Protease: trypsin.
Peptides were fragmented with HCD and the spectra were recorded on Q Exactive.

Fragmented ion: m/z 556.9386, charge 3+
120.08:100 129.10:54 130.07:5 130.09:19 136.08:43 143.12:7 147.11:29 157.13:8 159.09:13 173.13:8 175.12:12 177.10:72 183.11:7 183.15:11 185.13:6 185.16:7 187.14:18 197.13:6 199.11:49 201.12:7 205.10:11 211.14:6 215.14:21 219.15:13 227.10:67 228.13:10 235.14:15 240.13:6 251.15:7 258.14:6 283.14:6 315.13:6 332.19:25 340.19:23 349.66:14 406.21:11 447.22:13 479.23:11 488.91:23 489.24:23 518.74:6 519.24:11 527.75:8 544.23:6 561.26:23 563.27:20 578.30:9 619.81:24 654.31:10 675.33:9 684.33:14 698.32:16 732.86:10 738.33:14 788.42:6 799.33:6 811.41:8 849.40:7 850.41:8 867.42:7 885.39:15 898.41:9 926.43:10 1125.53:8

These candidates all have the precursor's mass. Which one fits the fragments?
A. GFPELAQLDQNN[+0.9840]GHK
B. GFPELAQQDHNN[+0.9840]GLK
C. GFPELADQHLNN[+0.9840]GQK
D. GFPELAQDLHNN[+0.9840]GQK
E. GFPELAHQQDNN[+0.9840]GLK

D - GFPELAQDLHNN[+0.9840]GQK. b and y ions matched to peaks: 11 for A, 9 for B, 13 for C, 16 for D and 8 for E.

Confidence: 0.98
Fragment assignments: y1+ 147.11 | y3+ 332.19 | y4+ 447.22 | y5+ 561.26 | y6+ 698.32 | y6++ 349.66 | y7+ 811.41 | y7++ 406.21 | y8+ 926.43 | y9++ 527.75 | y10+ 1125.53 | y10++ 563.27 | y11++ 619.81 | y12++ 684.33 | y13++ 732.86 | y13+++ 488.91 | b2+ 205.10 | y1-H2O+ 129.10 | y1-NH3+ 130.09 | y2-NH3+ 258.14 | y5-NH3+ 544.23 | y9-H2O++ 518.74 | y9-NH3++ 519.24 | y12-H2O++ 675.33 | a2+ 177.10 | int LA-CO 157.13 | int LA 185.13 | int PE-CO 199.11 | int PE 227.10 | int LH 251.15 | int AQD 315.13 | int PEL 340.19 | int PELAQD 654.31 | imm(F) 120.08 | y13+++ M+1 489.24